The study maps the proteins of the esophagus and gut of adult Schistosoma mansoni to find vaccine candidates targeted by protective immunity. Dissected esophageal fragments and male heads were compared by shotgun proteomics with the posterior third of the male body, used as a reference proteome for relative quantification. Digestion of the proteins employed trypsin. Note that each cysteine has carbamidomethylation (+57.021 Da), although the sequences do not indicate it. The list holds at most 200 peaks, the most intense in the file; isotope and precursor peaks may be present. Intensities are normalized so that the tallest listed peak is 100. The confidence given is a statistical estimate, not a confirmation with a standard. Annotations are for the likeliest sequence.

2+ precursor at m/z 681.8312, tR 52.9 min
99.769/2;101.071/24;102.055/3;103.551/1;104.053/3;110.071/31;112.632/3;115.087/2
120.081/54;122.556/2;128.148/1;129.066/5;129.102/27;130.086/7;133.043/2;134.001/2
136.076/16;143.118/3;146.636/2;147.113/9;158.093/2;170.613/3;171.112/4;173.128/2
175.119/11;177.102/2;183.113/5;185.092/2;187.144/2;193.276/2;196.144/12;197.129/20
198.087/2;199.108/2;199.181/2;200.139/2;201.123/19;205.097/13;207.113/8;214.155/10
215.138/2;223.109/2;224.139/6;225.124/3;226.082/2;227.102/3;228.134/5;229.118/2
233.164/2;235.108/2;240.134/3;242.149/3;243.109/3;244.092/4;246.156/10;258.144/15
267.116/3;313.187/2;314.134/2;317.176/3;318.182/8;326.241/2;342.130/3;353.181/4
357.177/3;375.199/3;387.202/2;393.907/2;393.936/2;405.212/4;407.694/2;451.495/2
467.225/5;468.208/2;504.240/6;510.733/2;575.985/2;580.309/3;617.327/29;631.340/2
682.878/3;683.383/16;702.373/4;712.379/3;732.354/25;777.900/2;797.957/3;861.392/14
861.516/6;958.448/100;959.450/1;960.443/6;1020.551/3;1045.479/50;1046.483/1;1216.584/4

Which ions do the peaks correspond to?
175.119: y1+ +R; 246.156: y2+ +A; 375.199: y3+ +E; 504.240: y4+ +E; 617.327: y5+ +I; 732.354: y6+ +D; 861.392: y7+ +E; 958.448: y8+ +P; 1045.479: y9+ +S; 205.097: b2+ +FG; 318.182: b3+ +I; 405.212: b4+ +S; 158.093: y1-NH3+; 387.202: b4-H2O+; 177.102: a2+; 143.118: internal-GI-CO; 171.112: internal-GI; 173.128: internal-IS-CO; 183.113: internal-IS-H2O; 185.092: internal-SP; 199.108: internal-PE-CO; 201.123: internal-IS; 227.102: internal-PE; 229.118: internal-DI; 240.134: internal-GIS-H2O; 258.144: internal-GIS; 314.134: internal-SPE; 342.130: internal-PED; 102.055: immonium E; 120.081: immonium F; 959.450: y8+ isotope; 1046.483: y9+ isotope

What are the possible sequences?
* FGISPEDIEEAR 0.99

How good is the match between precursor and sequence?
The m/z should be 681.8304 in theory, so the error is +1.1 ppm.

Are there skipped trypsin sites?
Missed cleavages: none.

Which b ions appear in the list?
b2, b3 and b4.

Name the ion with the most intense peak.
The signal at m/z 958.448 corresponds to y8+, namely the last 8 residues (PEDIEEAR), charge 1+.